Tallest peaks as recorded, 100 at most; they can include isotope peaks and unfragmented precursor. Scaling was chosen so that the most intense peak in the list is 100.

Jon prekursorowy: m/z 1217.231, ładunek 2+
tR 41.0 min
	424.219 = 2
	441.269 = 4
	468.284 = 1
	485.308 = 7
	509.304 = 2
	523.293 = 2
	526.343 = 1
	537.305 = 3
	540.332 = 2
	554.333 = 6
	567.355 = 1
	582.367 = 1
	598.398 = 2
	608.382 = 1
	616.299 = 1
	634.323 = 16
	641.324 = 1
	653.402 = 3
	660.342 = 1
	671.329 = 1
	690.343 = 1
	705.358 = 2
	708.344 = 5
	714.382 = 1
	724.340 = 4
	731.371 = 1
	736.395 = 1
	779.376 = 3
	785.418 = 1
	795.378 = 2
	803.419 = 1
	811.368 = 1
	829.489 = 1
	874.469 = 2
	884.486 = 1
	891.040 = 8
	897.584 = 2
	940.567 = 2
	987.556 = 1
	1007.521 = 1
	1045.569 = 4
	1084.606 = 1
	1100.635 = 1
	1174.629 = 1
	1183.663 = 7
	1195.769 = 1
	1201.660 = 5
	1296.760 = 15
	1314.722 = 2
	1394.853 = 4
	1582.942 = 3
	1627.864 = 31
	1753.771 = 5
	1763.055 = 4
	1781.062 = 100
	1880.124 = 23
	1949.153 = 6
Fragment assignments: 424.22 b5-NH3+, 468.28 y4-NH3+, 485.31 y4+, 537.31 b6-NH3+, 554.33 b6+, 598.40 y5+, 653.40 b7+, 891.04 y18++, 897.58 y8+, 940.57 y19++, 1195.77 y11+, 1394.85 y14+, 1582.94 y16+, 1763.06 y18-H2O+, 1781.06 y18+, 1880.12 y19+, 1949.15 b21+
Best match: AAALNIVPTSTGAAKAVSLVLPQLK, 0.90
Monoisotopic mass: 2432.4366 Da
Intensity explained: 57%
Backbone bonds with an ion: 8 of 24
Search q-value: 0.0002
Observed mass: 2432.447 Da
Order not shown by the fragments: A1-I6, P8-T9, S10-T11, G12-A14, K15-V17, S18-V20, P22-K25

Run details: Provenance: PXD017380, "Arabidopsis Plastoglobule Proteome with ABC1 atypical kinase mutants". Sample: Arabidopsis thaliana. Conditions of this sample: strain: Col-0; time: 2.5 weeks growth; medium: soil, 16 hour photoperiod. Proteins were digested with trypsin. Mass spectrometer: Q Exactive.